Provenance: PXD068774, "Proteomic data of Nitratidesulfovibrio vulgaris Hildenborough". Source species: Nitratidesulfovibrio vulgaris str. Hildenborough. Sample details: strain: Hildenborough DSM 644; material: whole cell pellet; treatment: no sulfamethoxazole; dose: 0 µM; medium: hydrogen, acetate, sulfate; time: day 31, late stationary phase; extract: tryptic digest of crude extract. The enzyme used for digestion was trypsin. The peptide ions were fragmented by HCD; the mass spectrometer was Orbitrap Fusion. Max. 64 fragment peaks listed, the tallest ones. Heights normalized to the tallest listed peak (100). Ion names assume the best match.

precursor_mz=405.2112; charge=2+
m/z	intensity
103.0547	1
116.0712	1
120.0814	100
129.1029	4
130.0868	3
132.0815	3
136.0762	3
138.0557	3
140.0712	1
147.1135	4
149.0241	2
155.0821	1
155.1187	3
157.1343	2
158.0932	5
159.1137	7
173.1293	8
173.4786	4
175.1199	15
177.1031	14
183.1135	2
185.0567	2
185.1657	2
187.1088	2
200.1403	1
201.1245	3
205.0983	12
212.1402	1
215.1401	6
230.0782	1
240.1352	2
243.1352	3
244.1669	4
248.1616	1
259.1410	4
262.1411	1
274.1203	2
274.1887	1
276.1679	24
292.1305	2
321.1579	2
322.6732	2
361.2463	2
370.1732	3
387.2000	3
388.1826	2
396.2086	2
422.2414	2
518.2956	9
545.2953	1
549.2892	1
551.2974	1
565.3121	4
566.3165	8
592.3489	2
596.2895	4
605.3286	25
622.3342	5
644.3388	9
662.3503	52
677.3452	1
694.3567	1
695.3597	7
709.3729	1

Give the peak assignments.
y1 +R (175.1199), y2 +T (276.1679), y4 +IE (518.2956), y5 +S (605.3286), y6 +G (662.3503), b2 +FG (205.0983), b3 +S (292.1305), y1-NH3 (158.0932), y2-NH3 (259.1410), y3-H2O (387.2000), y3-NH3 (388.1826), y6-H2O (644.3388), y6-H2O^2+ (322.6732), b3-H2O (274.1203), a2 (177.1031), precursor-H2O^2+ (396.2086), internal SI-CO (173.1293), internal SI-H2O (183.1135), internal SI (201.1245), internal IE-CO (215.1401), internal IE (243.1352), imm F (120.0814)

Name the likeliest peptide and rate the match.
FGSIETR
Probability: 0.95
Alternatives: -

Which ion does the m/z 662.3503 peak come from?
The peak at m/z 662.3503 is y6: the last 6 residues (GSIETR), charge 1+.

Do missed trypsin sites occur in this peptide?
None were missed.